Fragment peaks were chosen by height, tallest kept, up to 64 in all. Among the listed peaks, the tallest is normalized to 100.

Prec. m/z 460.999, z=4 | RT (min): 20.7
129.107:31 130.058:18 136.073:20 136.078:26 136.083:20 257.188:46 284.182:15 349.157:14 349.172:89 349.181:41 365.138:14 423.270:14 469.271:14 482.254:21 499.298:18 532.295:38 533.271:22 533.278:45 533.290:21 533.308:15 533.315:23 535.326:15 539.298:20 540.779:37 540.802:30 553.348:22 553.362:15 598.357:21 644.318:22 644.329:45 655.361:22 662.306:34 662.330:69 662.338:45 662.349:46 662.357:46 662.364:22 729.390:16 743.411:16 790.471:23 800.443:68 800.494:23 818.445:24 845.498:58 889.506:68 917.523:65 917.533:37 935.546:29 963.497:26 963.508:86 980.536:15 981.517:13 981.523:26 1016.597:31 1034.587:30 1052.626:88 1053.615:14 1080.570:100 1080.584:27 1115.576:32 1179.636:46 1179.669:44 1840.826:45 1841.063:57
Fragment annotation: 349.172 y3 | 800.443 b7-H2O | 917.523 b8 | 1179.636 b10 | 644.329 y6-H2O | 662.338 y6 | 540.802 b9++ | 1080.584 b9 | 136.078 imm Y | 818.445 b7 | 533.290 y5 | 499.298 b4
Rank 1: RVKDFATVYVEAIKDS
Match confidence: 0.90
Alternative assignments: -
Calculated mass: 1839.9731 Da; Matched intensity: 23%; Bond coverage: 7 of 15; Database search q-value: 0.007; Species: Bos taurus; Order not shown by the fragments: R1-D4, F5-T7, A12-I13, K14-S16

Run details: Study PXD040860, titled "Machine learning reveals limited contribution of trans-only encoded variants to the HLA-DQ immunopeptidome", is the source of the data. Organism of origin: Homo sapiens. The peptides under study were measured in the absence of a protease digestion step. Mass spectrometer used: TripleTOF 5600.